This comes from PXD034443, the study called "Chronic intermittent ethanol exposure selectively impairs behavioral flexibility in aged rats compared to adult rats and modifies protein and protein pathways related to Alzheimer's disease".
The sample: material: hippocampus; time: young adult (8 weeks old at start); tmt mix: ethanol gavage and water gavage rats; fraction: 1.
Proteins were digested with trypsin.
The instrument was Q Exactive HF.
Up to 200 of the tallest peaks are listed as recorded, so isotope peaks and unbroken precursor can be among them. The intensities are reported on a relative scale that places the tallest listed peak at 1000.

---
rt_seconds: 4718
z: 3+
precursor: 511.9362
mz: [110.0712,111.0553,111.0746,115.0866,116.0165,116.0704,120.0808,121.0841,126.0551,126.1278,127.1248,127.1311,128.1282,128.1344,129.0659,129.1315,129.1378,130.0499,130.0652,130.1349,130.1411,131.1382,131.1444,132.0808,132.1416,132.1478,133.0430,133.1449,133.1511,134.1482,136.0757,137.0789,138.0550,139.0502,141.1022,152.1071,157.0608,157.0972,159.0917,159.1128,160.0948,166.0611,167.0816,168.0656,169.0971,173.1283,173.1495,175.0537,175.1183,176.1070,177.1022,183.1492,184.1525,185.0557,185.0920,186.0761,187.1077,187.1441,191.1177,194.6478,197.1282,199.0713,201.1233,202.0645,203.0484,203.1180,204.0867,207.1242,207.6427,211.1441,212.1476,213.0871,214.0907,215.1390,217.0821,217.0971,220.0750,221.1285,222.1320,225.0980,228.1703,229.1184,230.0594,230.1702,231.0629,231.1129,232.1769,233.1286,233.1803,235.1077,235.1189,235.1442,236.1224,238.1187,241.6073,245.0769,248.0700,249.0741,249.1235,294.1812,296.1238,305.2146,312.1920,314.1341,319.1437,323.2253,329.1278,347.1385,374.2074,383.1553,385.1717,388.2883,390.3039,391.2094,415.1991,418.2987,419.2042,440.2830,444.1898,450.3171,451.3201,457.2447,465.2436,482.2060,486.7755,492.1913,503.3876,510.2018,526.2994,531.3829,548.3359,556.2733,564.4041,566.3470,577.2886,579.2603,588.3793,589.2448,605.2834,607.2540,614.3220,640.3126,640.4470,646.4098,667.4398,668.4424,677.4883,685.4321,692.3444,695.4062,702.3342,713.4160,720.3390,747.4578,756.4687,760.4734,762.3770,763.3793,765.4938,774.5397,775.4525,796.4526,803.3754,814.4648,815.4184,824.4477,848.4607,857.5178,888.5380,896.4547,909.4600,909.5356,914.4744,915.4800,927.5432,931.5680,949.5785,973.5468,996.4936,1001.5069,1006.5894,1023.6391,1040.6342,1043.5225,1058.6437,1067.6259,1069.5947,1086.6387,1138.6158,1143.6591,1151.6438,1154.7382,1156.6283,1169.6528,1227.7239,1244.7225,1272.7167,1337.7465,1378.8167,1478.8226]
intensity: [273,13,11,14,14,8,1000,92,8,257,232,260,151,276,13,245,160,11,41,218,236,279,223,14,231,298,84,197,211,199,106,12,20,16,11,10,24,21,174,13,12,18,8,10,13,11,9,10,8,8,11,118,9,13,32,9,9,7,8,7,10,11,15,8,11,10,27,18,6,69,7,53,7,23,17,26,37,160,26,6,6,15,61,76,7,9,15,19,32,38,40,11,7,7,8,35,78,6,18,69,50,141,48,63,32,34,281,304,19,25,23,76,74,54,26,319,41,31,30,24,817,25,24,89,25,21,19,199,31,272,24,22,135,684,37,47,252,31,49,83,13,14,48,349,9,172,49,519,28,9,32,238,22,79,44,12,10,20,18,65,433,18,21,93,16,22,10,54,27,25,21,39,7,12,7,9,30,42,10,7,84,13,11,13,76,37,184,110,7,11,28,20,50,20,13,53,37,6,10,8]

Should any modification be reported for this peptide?
Yes. Reportable: carbamidomethylation on C1 and a TMTpro tag on K10.

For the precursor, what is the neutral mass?
Taking the proton mass 1.00728 off the m/z and then multiplying by 3 gives 1532.787 Da.

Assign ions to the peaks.
immonium F (120.0808) | immonium F isotope (121.0841) | reporter ion (126.1278) | reporter ion (127.1248) | reporter ion (127.1311) | reporter ion (128.1282) | reporter ion (128.1344) | reporter ion (129.1315) | reporter ion (129.1378) | reporter ion (130.1349) | reporter ion (130.1411) | reporter ion (131.1382) | reporter ion (131.1444) | reporter ion (132.1416) | reporter ion (132.1478) | immonium C(cam) (133.0430) | reporter ion (133.1449) | reporter ion (133.1511) | reporter ion (134.1482) | immonium Y (136.0757) | immonium Y isotope (137.0789) | internal SV-CO (159.1128) | internal SV-H2O (169.0971) | internal PL-CO (183.1492) | internal PL-CO isotope (184.1525) | internal SV (187.1077) | internal LT-CO (187.1441) | internal LT-H2O (197.1282) | internal PL (211.1441) | internal PL isotope (212.1476) | internal LT (215.1390) | a2 (220.0750) | internal TF-CO (221.1285) | internal TF-CO isotope (222.1320) | b2-H2O (230.0594) | b2-H2O isotope (231.0629) | internal TF-H2O (231.1129) | b2 (248.0700) | b2 isotope (249.0741) | internal TF (249.1235) | internal PLT-H2O (294.1812) | intact tag (305.2146) | internal PLT (312.1920) | a3 (319.1437) | b3-H2O (329.1278) | b3 (347.1385) | internal YPL (374.2074) | y1 (451.3201) | a4 (482.2060) | b4-H2O (492.1913) | b4 (510.2018) | y2-H2O (548.3359) | y2 (566.3470) | a5 (579.2603) | b5-H2O (589.2448) | b5 (607.2540) | a6 (692.3444) | y3-H2O (695.4062) | b6-H2O (702.3342) | y3 (713.4160) | b6 (720.3390) | y4-H2O (796.4526) | b7-H2O (803.3754) | y4 (814.4648) | y5-H2O (909.5356) | y5 (927.5432) | y6-H2O (1006.5894) | y7-H2O (1169.6528)

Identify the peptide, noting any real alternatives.
- C[+57.0215]SVYPLTFDK[+304.2071] | high, 99%